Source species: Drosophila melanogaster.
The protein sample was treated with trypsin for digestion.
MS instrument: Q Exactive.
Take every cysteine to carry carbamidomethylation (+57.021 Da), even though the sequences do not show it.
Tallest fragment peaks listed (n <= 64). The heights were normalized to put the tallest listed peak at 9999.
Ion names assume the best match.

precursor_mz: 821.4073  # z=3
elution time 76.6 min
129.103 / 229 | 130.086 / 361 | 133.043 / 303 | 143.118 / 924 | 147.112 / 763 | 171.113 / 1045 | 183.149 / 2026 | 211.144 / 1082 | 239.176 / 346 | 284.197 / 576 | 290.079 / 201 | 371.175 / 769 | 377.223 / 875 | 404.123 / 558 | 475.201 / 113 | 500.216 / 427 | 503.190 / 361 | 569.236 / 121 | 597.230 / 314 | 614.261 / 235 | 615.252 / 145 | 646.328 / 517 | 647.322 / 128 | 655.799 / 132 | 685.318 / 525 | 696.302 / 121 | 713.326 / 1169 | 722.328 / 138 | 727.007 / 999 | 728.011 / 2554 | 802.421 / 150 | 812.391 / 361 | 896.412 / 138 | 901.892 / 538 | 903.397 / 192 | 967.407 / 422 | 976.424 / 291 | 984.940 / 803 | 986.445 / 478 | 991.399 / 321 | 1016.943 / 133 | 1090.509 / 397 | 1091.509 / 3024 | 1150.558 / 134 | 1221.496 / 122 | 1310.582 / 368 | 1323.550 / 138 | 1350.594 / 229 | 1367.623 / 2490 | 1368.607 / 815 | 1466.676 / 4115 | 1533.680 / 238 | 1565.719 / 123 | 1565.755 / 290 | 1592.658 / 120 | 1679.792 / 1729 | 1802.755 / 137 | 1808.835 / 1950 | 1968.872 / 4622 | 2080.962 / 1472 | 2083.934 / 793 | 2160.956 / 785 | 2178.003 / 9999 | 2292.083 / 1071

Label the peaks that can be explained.
147.11 (y1); 377.22 (y3); 646.33 (y6); 802.42 (y7); 1150.56 (y10); 1310.58 (y11); 655.80 (y11(2+)); 1367.62 (y12); 1466.68 (y13); 1565.76 (y14); 1679.79 (y15); 1808.84 (y16); 1968.87 (y17); 984.94 (y17(2+)); 727.01 (y19(3+)); 2292.08 (y20); 171.11 (b2); 284.20 (b3); 129.10 (y1-18); 130.09 (y1-17); 1350.59 (y12-17); 896.41 (y16-17(2+)); 976.42 (y17-17(2+)); 143.12 (a2); 183.15 (internal IP-28); 211.14 (internal IP); 290.08 (internal CE); 371.18 (internal PLC); 404.12 (internal CEN); 500.22 (internal PLCE); 503.19 (internal CENV); 614.26 (internal PLCEN); 713.33 (internal PLCENV); 133.04 (C(cam) immonium)

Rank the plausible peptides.
GLIPLCENVVGCNSFRPGDMVK
Reliability: firm
Not ruled out: none close